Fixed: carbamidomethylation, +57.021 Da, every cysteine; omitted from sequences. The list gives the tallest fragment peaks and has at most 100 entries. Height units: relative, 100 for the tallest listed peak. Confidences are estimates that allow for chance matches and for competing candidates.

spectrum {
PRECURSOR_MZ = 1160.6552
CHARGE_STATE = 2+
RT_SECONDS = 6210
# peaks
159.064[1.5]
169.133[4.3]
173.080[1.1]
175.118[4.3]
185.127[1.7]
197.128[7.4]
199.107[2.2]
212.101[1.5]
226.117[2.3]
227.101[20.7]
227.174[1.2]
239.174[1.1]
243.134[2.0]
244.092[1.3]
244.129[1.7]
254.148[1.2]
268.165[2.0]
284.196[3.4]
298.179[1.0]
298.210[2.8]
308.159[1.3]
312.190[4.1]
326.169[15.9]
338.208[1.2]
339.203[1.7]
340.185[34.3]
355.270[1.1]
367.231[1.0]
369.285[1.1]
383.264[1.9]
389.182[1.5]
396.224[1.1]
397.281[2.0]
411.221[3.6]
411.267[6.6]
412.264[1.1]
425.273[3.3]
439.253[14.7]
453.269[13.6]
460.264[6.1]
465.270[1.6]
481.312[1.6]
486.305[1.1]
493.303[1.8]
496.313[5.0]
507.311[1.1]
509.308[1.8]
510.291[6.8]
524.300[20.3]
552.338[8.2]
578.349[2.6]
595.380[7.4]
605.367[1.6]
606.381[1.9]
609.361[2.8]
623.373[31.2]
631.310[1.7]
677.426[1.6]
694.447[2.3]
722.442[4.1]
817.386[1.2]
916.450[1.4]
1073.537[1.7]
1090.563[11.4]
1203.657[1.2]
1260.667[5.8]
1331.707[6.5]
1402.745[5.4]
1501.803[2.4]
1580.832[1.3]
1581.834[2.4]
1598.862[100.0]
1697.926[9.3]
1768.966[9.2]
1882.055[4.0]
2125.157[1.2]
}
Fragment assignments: y1 at 175.12; y3 at 460.26; y8 at 1090.56; y9 at 1203.66; y10 at 1260.67; y11 at 1331.71; y12 at 1402.75; y13 at 1501.80; y14 at 1598.86; y15 at 1697.93; y16 at 1768.97; y17 at 1882.06; b2 at 197.13; b3 at 326.17; b4 at 439.25; b5 at 552.34; b6 at 623.37; b7 at 722.44; y8-NH3 at 1073.54; y14-NH3 at 1581.83; b3-H2O at 308.16; b6-H2O at 605.37; a2 at 169.13; a6 at 595.38; a7 at 694.45; internal IA at 185.13; internal PE-CO at 199.11; internal PQ at 226.12; internal PE at 227.10; internal II at 227.17; internal EI at 243.13; internal AVP at 268.17; internal IAV at 284.20; internal IIA at 298.21; internal LPQ at 339.20; internal PEI at 340.19; internal AVPV at 367.23; internal PQY at 389.18; internal GLPQ at 396.22; internal IIAV at 397.28; internal PEII at 453.27; internal PVAAGL at 509.31; internal PQYLE at 631.31; internal PQYLEW at 817.39
Rank 1: VPEIIAVPVAAGLPQYLEWVR (0.99)
Modifications: none
Elemental formula: C111H174N26O28
Precursor error: -1.4 ppm
Cleavages seen: 14 of 20
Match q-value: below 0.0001
From protein: Divalent-cation tolerance protein CutA (Modular protein) (NITMOv2_4163, A0A0K2GHU8)
Residues: 112-132
Species: Nitrospira moscoviensis
Order not shown by the fragments: V1-P2, P14-E18, W19-V20

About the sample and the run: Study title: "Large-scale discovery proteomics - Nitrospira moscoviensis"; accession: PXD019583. In terms of species, the sample is from Nitrospira moscoviensis. The digest was prepared with trypsin. Spectrometer: Q Exactive.